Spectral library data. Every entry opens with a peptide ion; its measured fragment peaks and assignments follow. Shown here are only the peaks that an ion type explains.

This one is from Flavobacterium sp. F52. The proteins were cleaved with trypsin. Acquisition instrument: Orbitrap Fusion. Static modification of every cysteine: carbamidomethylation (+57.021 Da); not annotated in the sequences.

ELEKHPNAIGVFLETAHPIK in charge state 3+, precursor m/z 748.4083
371.230 246 internal LEK
460.230 338 b8^2
494.311 341 y4
528.293 541 y9^2
536.281 707 b10-18^2
545.293 312 b10^2
565.352 206 y5
577.835 369 y10^2
585.810 355 b11-18^2
586.318 364 b11-17^2
594.825 784 b11^2
606.336 192 y11^2
666.396 478 y6
698.393 180 y13^2
716.389 252 b13-17^2
724.895 200 b13^2
742.403 235 parent-18^3
777.422 183 y7-18
795.435 999 y7
908.511 684 y8
1055.592 195 y9
ID confidence: 99%

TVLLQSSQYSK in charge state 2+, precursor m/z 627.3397
296.195 98 b3-18
314.206 385 b3
355.232 67 internal LLQ
397.207 113 y3
470.739 73 y8^2
527.275 94 y9^2
618.821 161 parent-17^2
619.329 194 parent-17^2 iso1
699.329 775 y6
809.379 87 y7-18
810.359 353 y7-17
827.387 999 y7
940.468 982 y8
1053.554 542 y9
ID confidence: 99%

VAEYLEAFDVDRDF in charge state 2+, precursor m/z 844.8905
300.153 198 b3
364.148 130 internal AEY
406.197 143 internal EYL
435.221 184 a4
437.213 165 y3
463.217 240 b4
477.233 296 internal AEYL
548.309 260 a5
552.236 257 y4
576.302 377 b5
651.310 336 y5
677.343 110 a6
695.325 51 y11^2
696.320 75 b12-17^2
705.339 387 b6
759.841 139 y12^2
762.351 50 b13^2
762.854 78 b13^2 iso1
763.355 109 b13^2 iso2
766.334 839 y6
776.381 333 b7
795.352 42 y13^2
795.850 50 y13^2 iso1
835.889 104 parent-18^2
913.403 946 y7
923.450 117 b8
984.439 999 y8
1113.480 856 y9
1226.569 147 y10
ID confidence: 99%

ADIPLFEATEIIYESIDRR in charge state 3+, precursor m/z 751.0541
300.157 23 b3
331.218 35 y2
369.210 23 a4
379.195 17 b4-18
397.206 35 b4
582.816 19 y9^2
646.351 14 y5
647.340 26 y10^2
651.337 999 y16^3
689.039 20 y17^3
697.866 24 y11^2
698.368 32 y11^2 iso1
733.388 56 y12^2
733.889 86 y12^2 iso1
788.891 32 y13-18^2
797.905 212 y13^2
871.438 473 y14^2
919.472 16 y15-17^2
921.444 17 y7-17
927.979 189 y15^2
976.507 864 y16^2
1033.057 12 y17^2
ID confidence: 99%